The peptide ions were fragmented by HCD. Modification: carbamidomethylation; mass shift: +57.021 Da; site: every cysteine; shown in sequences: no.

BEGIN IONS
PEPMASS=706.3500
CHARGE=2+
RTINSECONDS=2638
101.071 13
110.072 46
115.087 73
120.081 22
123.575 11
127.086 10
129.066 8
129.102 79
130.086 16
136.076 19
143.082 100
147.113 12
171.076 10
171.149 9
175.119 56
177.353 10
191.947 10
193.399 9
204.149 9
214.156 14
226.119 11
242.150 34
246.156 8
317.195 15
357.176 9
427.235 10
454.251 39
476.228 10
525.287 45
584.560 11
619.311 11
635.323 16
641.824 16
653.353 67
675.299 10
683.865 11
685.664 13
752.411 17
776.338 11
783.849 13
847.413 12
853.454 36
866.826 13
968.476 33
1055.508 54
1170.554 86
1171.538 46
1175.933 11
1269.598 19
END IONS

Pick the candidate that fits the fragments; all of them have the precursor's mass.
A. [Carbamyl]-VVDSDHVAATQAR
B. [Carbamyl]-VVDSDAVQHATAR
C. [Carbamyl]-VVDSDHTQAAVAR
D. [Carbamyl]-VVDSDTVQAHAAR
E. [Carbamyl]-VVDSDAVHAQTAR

It's D: [Carbamyl]-VVDSDTVQAHAAR.

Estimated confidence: 99%
Fragment annotation:
175.119,y1
246.156,y2
317.195,y3
454.251,y4
525.287,y5
653.353,y6
752.411,y7
853.454,y8
427.235,y8(2+)
968.476,y9
1055.508,y10
1170.554,y11
1269.598,y12
635.323,y12(2+)
143.082,b1
242.150,b2
357.176,b3
476.228,y9-NH3(2+)
115.087,a1
214.156,a2
101.071,imm. Q
110.072,imm. H